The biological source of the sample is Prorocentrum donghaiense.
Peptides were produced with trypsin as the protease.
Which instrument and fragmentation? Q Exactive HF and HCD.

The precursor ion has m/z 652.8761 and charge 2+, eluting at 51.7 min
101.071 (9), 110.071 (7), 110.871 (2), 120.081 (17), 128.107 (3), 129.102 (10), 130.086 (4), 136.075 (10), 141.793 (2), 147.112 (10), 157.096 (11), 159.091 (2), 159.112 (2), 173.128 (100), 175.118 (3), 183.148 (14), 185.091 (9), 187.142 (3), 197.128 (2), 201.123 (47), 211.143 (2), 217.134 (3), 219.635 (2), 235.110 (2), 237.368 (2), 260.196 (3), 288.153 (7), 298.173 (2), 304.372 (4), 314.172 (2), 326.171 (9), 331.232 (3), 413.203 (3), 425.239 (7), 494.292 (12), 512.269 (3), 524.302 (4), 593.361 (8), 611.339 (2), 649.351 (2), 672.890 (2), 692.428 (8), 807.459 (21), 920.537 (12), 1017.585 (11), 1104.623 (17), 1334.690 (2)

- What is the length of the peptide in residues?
  Its length is 12 residues.

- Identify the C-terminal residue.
  That is lysine (K).

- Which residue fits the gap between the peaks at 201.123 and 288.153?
  Taking the difference yields 87.030, in agreement with serine (S), residue mass 87.032.

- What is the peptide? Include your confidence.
  * TVSPLDVVYALK (confidence 99%)

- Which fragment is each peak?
  129.102 [y1-H2O]; 130.086 [y1-NH3]; 136.075 [Imm-Y]; 147.112 [y1]; 157.096 [int SP-CO]; 173.128 [a2]; 183.148 [int PL-CO]; 185.091 [int SP]; 201.123 [b2]; 211.143 [int PL]; 260.196 [y2]; 288.153 [b3]; 298.173 [int SPL]; 326.171 [int PLD]; 331.232 [y3]; 413.203 [int SPLD]; 425.239 [int PLDV]; 494.292 [y4]; 524.302 [int PLDVV]; 593.361 [y5]; 692.428 [y6]; 807.459 [y7]; 920.537 [y8]; 1017.585 [y9]; 1104.623 [y10]